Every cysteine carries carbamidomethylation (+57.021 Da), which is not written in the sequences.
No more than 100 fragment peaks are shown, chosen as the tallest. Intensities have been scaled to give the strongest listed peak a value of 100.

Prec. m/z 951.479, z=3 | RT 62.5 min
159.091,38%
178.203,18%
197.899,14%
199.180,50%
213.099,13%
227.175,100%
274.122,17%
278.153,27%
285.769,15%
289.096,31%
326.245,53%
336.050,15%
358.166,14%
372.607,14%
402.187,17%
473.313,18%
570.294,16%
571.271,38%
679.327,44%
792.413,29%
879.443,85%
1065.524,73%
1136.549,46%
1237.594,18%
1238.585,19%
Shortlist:
  LLVFLDEPTSGLDSQTAWSICQLMK [strong]
Formula: C127H202N30O40S2 | Explained intensity: 81% | Bond coverage: 10 of 24 | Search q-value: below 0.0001 | Measured neutral mass: 2851.415 Da
Interpreted peaks:
ion	m/z
immonium W	159.09
a2	199.18
b2	227.18
int(IC)	274.12
y2	278.15
int(CQ)	289.10
b3	326.25
b4	473.31
int(PTSGLD)	571.27
y5	679.33
y6	792.41
y7	879.44
y8	1065.52
y9	1136.55
y10	1237.59

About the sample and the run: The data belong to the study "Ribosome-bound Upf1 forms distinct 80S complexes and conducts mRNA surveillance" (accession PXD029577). Organism(s): Saccharomyces cerevisiae. The sample was digested using trypsin.